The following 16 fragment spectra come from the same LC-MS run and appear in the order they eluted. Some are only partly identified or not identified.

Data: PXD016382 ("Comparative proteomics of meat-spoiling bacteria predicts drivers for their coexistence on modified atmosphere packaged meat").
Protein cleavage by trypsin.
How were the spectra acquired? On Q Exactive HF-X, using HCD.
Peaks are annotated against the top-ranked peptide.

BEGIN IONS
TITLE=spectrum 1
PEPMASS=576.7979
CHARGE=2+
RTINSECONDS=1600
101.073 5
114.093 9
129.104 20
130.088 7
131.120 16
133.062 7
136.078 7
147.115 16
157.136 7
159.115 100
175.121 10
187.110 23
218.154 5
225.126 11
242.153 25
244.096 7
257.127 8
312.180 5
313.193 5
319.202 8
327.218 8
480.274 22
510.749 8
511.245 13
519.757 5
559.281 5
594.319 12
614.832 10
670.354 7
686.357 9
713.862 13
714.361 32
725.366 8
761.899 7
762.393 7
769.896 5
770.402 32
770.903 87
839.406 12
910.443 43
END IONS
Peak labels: 101.073 [Imm-Q], 175.121 [y1], 225.126 [b2-NH3], 242.153 [b2], 312.180 [y2], 313.193 [b3], 480.274 [y4], 511.245 [y9-NH3(2+)], 519.757 [y9(2+)], 594.319 [y5], 725.366 [y6], 839.406 [y7], 910.443 [y8]
Plausible peptides:
- IQANMNPAHR via the M+1 peak, 99%

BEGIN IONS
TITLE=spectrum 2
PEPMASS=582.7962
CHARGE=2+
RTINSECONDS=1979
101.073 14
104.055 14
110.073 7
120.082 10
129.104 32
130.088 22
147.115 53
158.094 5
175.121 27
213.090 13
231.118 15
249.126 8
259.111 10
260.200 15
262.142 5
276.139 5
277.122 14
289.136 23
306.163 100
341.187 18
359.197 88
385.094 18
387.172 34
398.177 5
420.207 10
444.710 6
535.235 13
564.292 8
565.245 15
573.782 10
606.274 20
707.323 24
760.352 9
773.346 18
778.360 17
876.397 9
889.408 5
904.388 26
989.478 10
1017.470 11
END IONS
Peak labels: 101.073 [Imm-Q], 104.055 [Imm-M], 129.104 [y1-H2O], 130.088 [y1-NH3], 147.115 [y1], 260.200 [y2], 573.782 [precursor-NH3(2+)], 773.346 [b7], 876.397 [a8], 904.388 [b8], 989.478 [a9], 1017.470 [b9]
Plausible peptides:
- NRDQAMGMLK via the M+1 peak, 70%

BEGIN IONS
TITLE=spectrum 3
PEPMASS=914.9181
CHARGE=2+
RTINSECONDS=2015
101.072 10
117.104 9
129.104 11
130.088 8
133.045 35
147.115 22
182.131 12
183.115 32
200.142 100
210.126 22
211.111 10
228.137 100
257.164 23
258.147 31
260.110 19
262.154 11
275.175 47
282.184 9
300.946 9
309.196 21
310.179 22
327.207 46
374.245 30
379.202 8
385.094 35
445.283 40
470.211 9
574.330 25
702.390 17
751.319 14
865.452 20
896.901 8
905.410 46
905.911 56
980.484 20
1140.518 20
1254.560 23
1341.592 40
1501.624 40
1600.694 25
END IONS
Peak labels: 101.072 [a1], 129.104 [y1-H2O], 130.088 [y1-NH3], 133.045 [Imm-C(cam)], 147.115 [y1], 200.142 [a2], 210.126 [b2-H2O], 211.111 [b2-NH3], 228.137 [b2], 257.164 [y2-H2O], 258.147 [y2-NH3], 260.110 [internal VC[Carbamidomethyl]], 275.175 [y2], 309.196 [b3-H2O], 310.179 [b3-NH3], 327.207 [b3], 374.245 [y3], 445.283 [y4], 470.211 [b4-NH3], 574.330 [y5], 702.390 [y6], 751.319 [y12(2+)], 865.452 [y7], 905.410 [precursor-H2O(2+)], 905.911 [precursor-NH3(2+)], 980.484 [y8], 1140.518 [y9], 1254.560 [y10], 1341.592 [y11], 1501.624 [y12], 1600.694 [y13]
Plausible peptides:
- QVVC[Carbamidomethyl]SNC[Carbamidomethyl]DYQEAVQK via the M+1 peak, 99%

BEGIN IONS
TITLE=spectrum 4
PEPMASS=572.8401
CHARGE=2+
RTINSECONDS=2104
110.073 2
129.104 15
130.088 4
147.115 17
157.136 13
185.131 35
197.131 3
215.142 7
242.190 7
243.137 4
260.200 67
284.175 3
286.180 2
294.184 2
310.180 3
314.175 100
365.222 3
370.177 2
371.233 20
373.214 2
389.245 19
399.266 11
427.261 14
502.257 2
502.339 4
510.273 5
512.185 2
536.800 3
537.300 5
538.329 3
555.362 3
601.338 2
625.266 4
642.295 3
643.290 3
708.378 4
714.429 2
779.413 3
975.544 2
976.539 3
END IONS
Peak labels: 130.088 [y1-NH3], 147.115 [y1], 502.257 [y5], 601.338 [y6], 714.429 [y7]
Plausible peptides:
- KGMIIVGPNSK via the M+1 peak, 60%

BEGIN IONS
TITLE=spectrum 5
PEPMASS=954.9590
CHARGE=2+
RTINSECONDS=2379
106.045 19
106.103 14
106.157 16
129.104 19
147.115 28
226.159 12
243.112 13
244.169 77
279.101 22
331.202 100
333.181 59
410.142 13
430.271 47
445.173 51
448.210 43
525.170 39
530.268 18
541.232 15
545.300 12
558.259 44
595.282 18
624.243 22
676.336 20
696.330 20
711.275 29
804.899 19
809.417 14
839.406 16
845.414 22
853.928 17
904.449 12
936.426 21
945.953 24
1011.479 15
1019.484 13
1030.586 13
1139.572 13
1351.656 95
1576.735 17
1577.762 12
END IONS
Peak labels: 129.104 [y1-H2O], 147.115 [y1], 243.112 [internal QN], 333.181 [y3], 445.173 [b4], 448.210 [y4], 530.268 [a5], 541.232 [b5-NH3], 558.259 [b5], 595.282 [y5], 676.336 [y12(2+)], 696.330 [y6], 809.417 [y7], 845.414 [y15-NH3(2+)], 853.928 [y15(2+)], 945.953 [precursor-H2O(2+)], 1011.479 [y9], 1139.572 [y10], 1351.656 [y12], 1576.735 [b14]
Plausible peptides:
- SDQNLPDKSDITFN[Deamidated]GEK, 99%

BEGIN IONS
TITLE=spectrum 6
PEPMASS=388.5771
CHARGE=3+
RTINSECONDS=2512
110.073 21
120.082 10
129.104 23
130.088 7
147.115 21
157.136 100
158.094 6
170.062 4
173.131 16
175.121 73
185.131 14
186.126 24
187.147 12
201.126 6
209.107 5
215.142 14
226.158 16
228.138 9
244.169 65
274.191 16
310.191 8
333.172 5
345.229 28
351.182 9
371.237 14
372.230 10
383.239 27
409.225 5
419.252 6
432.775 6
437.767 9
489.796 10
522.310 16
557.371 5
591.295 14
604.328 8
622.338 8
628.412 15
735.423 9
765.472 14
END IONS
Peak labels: 110.073 [Imm-H], 129.104 [y1-H2O], 130.088 [y1-NH3], 147.115 [y1], 157.136 [a2], 173.131 [internal SL-CO], 185.131 [b2], 201.126 [internal SL], 209.107 [internal HA], 226.158 [y2-H2O], 228.138 [internal IN], 244.169 [y2], 351.182 [internal NVH], 383.239 [y7(2+)], 409.225 [internal HASL], 432.775 [y8(2+)], 489.796 [y9(2+)], 557.371 [y5], 628.412 [y6], 765.472 [y7]
Plausible peptides:
- AINVHASLLPK via the M+1 peak, 99%

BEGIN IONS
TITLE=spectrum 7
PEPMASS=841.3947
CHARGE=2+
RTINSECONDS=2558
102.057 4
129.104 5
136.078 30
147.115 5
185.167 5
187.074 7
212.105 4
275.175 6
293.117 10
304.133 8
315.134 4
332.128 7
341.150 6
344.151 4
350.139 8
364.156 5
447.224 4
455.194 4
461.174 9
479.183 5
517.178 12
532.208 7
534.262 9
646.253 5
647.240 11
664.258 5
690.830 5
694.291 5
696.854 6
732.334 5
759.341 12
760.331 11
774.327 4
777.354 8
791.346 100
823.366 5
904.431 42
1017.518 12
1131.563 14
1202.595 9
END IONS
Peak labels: 102.057 [a1], 129.104 [y1-H2O], 136.078 [Imm-Y], 147.115 [y1], 187.074 [b2], 275.175 [y2], 293.117 [internal YE], 315.134 [internal EAN], 332.128 [b3-H2O], 350.139 [b3], 364.156 [internal YEA], 447.224 [y4], 461.174 [b4-H2O], 479.183 [b4], 517.178 [internal PC[Carbamidomethyl]SGD], 532.208 [b5-H2O], 534.262 [y5], 646.253 [b6-H2O], 647.240 [b6-NH3], 694.291 [y6], 759.341 [b7-H2O], 760.331 [b7-NH3], 774.327 [y7-NH3], 777.354 [b7], 791.346 [y7], 904.431 [y8], 1017.518 [y9], 1131.563 [y10], 1202.595 [y11]
Plausible peptides:
- EGYEANILPC[Carbamidomethyl]SGDQK via the M+1 peak, 99%

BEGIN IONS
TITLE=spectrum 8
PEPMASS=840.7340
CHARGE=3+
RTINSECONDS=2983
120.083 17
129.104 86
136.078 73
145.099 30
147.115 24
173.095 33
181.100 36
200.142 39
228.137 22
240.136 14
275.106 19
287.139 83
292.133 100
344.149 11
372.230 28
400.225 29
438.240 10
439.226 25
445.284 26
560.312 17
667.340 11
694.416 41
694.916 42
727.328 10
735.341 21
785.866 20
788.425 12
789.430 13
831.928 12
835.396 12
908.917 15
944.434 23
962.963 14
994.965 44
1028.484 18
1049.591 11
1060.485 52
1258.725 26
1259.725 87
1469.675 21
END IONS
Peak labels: 120.083 [Imm-F], 129.104 [y1-H2O], 136.078 [Imm-Y], 145.099 [a2], 147.115 [y1], 173.095 [b2], 200.142 [internal NI-CO], 228.137 [internal NI], 287.139 [b3], 344.149 [internal DID], 372.230 [a4], 400.225 [b4], 439.226 [y3], 667.340 [y5], 735.341 [y12(2+)], 785.866 [y13(2+)], 835.396 [y14(2+)], 908.917 [y15(2+)], 944.434 [y16(2+)], 962.963 [y17-CH4SO(2+)], 994.965 [y17(2+)], 1028.484 [y18-CH4SO(2+)], 1060.485 [y18(2+)], 1469.675 [y12]
Plausible peptides:
- TANIMTAM[Oxidation]VTPFDDRGDIDYEK via the M+1 peak, 99%

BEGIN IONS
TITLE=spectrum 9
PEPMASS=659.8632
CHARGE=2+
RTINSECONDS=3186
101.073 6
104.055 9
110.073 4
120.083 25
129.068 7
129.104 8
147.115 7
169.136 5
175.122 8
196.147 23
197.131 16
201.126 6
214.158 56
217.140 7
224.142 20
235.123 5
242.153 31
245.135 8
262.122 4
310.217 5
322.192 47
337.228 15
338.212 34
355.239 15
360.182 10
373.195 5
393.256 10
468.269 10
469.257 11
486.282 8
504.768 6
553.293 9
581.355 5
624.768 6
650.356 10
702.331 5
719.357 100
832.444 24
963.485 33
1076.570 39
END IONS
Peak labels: 101.073 [a1], 104.055 [Imm-M], 120.083 [Imm-F], 175.122 [y1], 214.158 [a2], 217.140 [internal IM-CO], 224.142 [b2-H2O], 242.153 [b2], 245.135 [internal IM], 322.192 [y2], 337.228 [b3-H2O], 338.212 [b3-NH3], 355.239 [b3], 360.182 [y6(2+)], 468.269 [b4-H2O], 469.257 [b4-NH3], 486.282 [b4], 581.355 [b5-H2O], 650.356 [precursor-H2O(2+)], 702.331 [y6-NH3], 719.357 [y6], 832.444 [y7], 963.485 [y8], 1076.570 [y9]
Plausible peptides:
- QIIMLPQGDFR via the M+1 peak, 99%

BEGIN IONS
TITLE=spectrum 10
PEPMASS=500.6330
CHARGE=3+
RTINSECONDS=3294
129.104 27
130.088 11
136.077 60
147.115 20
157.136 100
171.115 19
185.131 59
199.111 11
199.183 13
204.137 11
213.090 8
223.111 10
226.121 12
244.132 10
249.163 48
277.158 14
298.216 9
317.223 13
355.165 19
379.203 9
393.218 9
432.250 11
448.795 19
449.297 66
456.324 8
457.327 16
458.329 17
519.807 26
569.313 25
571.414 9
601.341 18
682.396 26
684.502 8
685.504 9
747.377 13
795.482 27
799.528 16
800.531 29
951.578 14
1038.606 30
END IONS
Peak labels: 129.104 [y1-H2O], 130.088 [y1-NH3], 136.077 [Imm-Y], 147.115 [y1], 157.136 [a2], 171.115 [internal LG], 185.131 [b2], 204.137 [y2], 226.121 [internal SGV-H2O], 244.132 [internal SGV], 249.163 [internal LY-CO], 277.158 [internal LY], 298.216 [b3], 317.223 [y3], 432.250 [y4], 519.807 [y10(2+)], 569.313 [y5], 601.341 [y11(2+)], 682.396 [y6], 795.482 [y7], 951.578 [y9], 1038.606 [y10]
Plausible peptides:
- ALLYSGVILHDLGK via the M+1 peak, 99%

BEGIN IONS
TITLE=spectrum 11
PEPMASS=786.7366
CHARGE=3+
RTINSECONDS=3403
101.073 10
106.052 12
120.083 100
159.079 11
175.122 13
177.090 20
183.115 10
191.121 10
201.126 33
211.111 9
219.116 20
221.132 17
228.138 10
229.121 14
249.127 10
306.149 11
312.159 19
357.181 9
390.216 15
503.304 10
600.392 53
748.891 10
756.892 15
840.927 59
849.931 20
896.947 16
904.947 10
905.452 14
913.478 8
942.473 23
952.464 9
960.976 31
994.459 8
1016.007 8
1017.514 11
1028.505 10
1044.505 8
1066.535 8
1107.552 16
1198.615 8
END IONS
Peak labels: 101.073 [Imm-Q], 106.052 [y1], 120.083 [Imm-F], 159.079 [y2-H2O], 177.090 [y2], 211.111 [b2-NH3], 228.138 [b2], 306.149 [y3-H2O], 357.181 [b3], 896.947 [b15(2+)], 952.464 [b16-NH3(2+)], 960.976 [b16(2+)], 994.459 [b8], 1017.514 [b17(2+)], 1107.552 [b9]
Plausible peptides:
- INEEEEHLLKEAELDQIFAS via the M+1 peak, 90%

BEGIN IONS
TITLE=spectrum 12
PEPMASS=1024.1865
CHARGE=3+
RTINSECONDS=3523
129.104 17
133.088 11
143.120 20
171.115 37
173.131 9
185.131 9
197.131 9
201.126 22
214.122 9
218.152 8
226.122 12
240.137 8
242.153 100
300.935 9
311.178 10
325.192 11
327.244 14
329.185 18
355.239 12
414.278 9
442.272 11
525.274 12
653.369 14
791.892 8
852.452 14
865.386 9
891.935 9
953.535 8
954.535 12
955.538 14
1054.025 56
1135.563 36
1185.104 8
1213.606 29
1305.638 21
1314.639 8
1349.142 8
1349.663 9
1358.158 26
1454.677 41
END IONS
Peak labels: 143.120 [a2], 171.115 [b2], 173.131 [internal LS-CO], 185.131 [internal LA], 201.126 [internal LS], 226.122 [internal PQ], 242.153 [b3], 311.178 [internal AEK-H2O], 325.192 [internal PQV], 327.244 [a4], 329.185 [internal AEK], 355.239 [b4], 414.278 [a5], 442.272 [b5], 525.274 [internal PQVAE], 653.369 [internal PQVAEK], 791.892 [y14(2+)], 852.452 [y7], 891.935 [y16(2+)], 1054.025 [y19(2+)], 1135.563 [y20(2+)], 1213.606 [y22(2+)], 1305.638 [b24(2+)], 1314.639 [y23(2+)], 1349.142 [y24-H2O(2+)], 1358.158 [y24(2+)], 1454.677 [y13]
Plausible peptides:
- GLALSW[Oxidation]GVYPQVAEKPSSTDDMFNLATR via the M+1 peak, 85%

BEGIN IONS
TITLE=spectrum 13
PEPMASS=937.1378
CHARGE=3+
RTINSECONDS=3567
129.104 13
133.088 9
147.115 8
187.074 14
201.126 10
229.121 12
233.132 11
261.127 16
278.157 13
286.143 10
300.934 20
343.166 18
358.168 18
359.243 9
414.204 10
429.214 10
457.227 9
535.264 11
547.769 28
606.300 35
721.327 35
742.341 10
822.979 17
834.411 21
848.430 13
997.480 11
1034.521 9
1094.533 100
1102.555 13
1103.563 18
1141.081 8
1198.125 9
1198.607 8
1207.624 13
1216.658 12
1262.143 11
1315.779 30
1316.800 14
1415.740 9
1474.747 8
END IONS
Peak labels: 129.104 [y1-H2O], 147.115 [y1], 187.074 [b2], 201.126 [internal LN[Deamidated]-CO], 229.121 [internal LN[Deamidated]], 233.132 [internal PY-CO], 261.127 [internal PY], 278.157 [y2], 286.143 [b3], 343.166 [b4], 414.204 [b5], 535.264 [y5], 547.769 [y10(2+)], 606.300 [y6], 721.327 [y7], 742.341 [b8], 834.411 [y8], 997.480 [y9], 1094.533 [y10], 1207.624 [y11], 1262.143 [y23(2+)]
Plausible peptides:
- ADVGADNVMYIHTTLIPYLN[Deamidated]AAGEMK via the M+1 peak, 90%

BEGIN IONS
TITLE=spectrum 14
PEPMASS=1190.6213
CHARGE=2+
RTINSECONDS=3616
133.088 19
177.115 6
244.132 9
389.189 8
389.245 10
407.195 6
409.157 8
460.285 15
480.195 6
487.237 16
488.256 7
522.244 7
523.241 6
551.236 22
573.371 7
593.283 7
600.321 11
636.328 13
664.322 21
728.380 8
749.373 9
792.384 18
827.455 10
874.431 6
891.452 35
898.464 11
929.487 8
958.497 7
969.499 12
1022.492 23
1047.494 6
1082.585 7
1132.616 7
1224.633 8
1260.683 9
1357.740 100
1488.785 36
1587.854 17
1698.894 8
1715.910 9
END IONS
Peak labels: 389.189 [internal M[Oxidation]IQ], 389.245 [y3], 409.157 [internal GGFM[Oxidation]], 460.285 [y4], 487.237 [b6-CH4SO], 523.241 [a6], 551.236 [b6], 573.371 [y5], 600.321 [b7-CH4SO], 636.328 [a7], 664.322 [b7], 728.380 [b8-CH4SO], 792.384 [b8], 827.455 [b9-CH4SO], 874.431 [b9-NH3], 891.452 [b9], 958.497 [b10-CH4SO], 1022.492 [b10], 1132.616 [y10], 1260.683 [y12], 1357.740 [y13], 1488.785 [y14], 1587.854 [y15], 1698.894 [y16-NH3], 1715.910 [y16]
Plausible peptides:
- AAGGFM[Oxidation]IQVMPGATDETLLAIEK via the M+1 peak, 90%

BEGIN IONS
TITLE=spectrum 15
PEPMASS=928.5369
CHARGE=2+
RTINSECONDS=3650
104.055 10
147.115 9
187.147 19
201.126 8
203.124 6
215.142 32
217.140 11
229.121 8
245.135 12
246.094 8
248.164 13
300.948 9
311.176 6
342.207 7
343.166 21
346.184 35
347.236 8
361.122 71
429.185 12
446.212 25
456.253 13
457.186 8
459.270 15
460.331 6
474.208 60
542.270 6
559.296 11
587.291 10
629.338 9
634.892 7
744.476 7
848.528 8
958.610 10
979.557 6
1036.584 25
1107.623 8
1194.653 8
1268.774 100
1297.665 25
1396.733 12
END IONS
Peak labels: 104.055 [Imm-M], 147.115 [y1], 187.147 [internal TI-CO], 201.126 [internal VT], 215.142 [internal TI], 229.121 [internal DL], 246.094 [b2], 311.176 [internal PNV], 342.207 [internal DLI], 343.166 [internal NDL], 361.122 [b3], 446.212 [a4], 456.253 [internal NDLI], 457.186 [b4-NH3], 474.208 [b4], 559.296 [a5], 587.291 [b5], 634.892 [y12(2+)], 744.476 [y7], 958.610 [y9], 1268.774 [y12]
Plausible peptides:
- MNDLIPNVTINGTVLLK via the M+1 peak, 90%

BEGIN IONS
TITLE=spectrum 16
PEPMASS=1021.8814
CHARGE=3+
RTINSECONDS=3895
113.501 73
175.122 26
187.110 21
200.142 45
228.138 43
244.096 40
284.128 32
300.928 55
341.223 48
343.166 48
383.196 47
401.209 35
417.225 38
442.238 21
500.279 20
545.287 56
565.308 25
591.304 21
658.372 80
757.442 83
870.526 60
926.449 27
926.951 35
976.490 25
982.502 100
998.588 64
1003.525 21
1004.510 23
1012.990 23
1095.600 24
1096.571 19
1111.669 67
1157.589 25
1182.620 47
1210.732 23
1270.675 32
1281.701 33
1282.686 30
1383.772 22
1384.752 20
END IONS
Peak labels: 175.122 [y1], 187.110 [internal SV], 200.142 [internal IN-CO], 228.138 [internal IN], 244.096 [b2], 341.223 [internal QVL], 343.166 [b3], 417.225 [y4], 442.238 [b4], 545.287 [y5], 658.372 [y6], 757.442 [y7], 870.526 [y8], 926.449 [b17(2+)], 926.951 [b17(2+) isotope], 998.588 [y9], 1111.669 [y10]
Plausible peptides:
- ENVVEINC[Carbamidomethyl]HGGITSVNQVLQLVLQNGAR via the M+2 peak, 80%